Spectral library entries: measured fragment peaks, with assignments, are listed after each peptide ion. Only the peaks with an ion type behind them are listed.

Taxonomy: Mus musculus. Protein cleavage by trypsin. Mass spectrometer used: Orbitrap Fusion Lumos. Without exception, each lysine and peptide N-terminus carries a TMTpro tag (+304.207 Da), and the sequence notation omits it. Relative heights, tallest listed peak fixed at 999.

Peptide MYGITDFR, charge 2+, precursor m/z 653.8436
112.087 66 imm R-NH3
120.081 101 imm F
158.092 185 y1-NH3
175.119 999 y1
305.160 93 y2-NH3
305.214 251 whole tag
322.187 936 y2
436.255 111 b1
656.339 61 b3
985.495 106 b6
Reliability: fairly confident, 90%

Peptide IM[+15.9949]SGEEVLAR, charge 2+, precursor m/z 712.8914
175.117 892 y1
305.213 618 whole tag
342.213 100 y3-NH3
390.302 999 a1
418.297 503 b1
458.307 383 y4
501.335 111 b2-CH4SO
565.332 123 b2
587.349 216 y5
773.413 274 y7
843.412 105 y8-NH3
860.443 203 y8
903.472 423 b6-CH4SO
943.481 315 y9-CH4SO
967.471 312 b6
1002.541 280 b7-CH4SO
1115.623 129 b8-CH4SO
Reliability: confident, 99%

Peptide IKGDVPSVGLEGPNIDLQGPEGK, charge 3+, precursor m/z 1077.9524
212.102 78 int. PN
227.101 52 int. PE
305.213 141 whole tag
325.186 47 int. PNI
343.159 37 int. NID
390.302 75 a1
418.297 171 b1
440.212 107 int. PNID
451.318 122 y1
508.339 303 y2
637.379 66 y3
734.433 414 y4
773.450 41 y5-H2O
791.455 999 y5
850.596 74 b2
901.505 54 y6-H2O
902.486 186 y6-NH3
919.513 163 y6
1022.644 901 b4
1032.597 190 y7
1093.715 77 a5
1100.627 51 b16++
1121.712 536 b5
1129.603 47 y8-H2O
1147.627 210 y8
1287.783 77 b7-H2O
1305.795 255 b7
1386.855 56 b8-H2O
1404.866 189 b8
1461.885 329 b9
1471.792 42 y11
1528.818 76 y12
1546.969 65 a10
1574.973 218 b10
1704.011 280 b11
1761.032 159 b12
1972.123 87 b14
2085.214 56 b15
Reliability: confident, 99%

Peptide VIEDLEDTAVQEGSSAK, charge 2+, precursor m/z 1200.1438
305.213 310 whole tag
376.286 242 a1
404.281 999 b1
451.318 608 y1
517.365 380 b2
522.355 254 y2
609.387 352 y3
646.407 302 b3
696.418 198 y4
753.440 604 y5
761.433 931 b4
864.467 82 y6-H2O
874.516 322 b5
882.480 506 y6
992.527 57 y7-H2O
993.514 173 y7-NH3
1003.559 318 b6
1010.540 581 y7
1109.604 245 y8
1118.583 556 b7
1180.644 260 y9
1219.633 347 b8
1272.656 165 b9-H2O
1281.688 264 y10
1290.667 372 b9
1389.735 314 b10
1396.714 235 y11
1517.791 202 b11
1525.767 162 y12
1638.844 147 y13
1646.834 176 b12
1995.987 72 y16
Reliability: confident, 99%

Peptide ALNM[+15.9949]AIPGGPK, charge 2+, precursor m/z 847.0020
212.102 12 int. PGG
305.214 67 whole tag
333.121 12 int. NM[+15.9949]A
348.256 51 a1
376.251 189 b1
446.206 11 int. LNM[+15.9949]A
451.319 56 y1
461.340 23 a2
489.335 115 b2
548.372 138 y2
575.383 40 a3
603.378 114 b3
605.394 99 y3
662.414 77 y4
686.414 82 b4-CH4SO
750.413 78 b4
757.452 247 b5-CH4SO
759.467 999 y5
793.455 45 a5
821.449 191 b5
870.535 245 b6-CH4SO
906.534 60 a6
934.533 144 b6
943.587 18 y7
1024.609 10 b8-CH4SO
1026.625 17 y8-CH4SO
1081.629 12 b9-CH4SO
Reliability: confident, 99%